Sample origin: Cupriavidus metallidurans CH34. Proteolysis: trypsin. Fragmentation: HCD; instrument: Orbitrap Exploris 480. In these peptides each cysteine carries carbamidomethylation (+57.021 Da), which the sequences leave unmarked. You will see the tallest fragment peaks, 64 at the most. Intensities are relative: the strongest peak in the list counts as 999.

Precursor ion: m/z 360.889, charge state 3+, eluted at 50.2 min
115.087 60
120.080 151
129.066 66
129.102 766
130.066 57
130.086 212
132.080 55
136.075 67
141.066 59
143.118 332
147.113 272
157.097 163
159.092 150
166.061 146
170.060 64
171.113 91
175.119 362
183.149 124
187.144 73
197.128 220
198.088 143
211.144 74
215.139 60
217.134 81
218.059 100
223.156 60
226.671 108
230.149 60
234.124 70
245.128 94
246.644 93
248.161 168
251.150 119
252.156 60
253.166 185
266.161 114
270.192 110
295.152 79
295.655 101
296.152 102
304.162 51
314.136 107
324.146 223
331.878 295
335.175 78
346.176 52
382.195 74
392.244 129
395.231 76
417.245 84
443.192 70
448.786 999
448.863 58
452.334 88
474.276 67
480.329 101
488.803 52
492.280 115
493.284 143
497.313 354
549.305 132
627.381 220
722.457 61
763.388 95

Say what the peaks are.
175.12 y1 +R, 304.16 y2 +E, 417.25 y3 +L, 627.38 y5 +PL, 392.24 y6(2+) +R, 448.79 y7(2+) +L, 497.31 y8(2+) +P, 331.88 y8(3+), 488.80 y8-NH3(2+), 157.10 a2, 480.33 int(LRPL)

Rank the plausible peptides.
1. SPLRPLLER, probability 0.99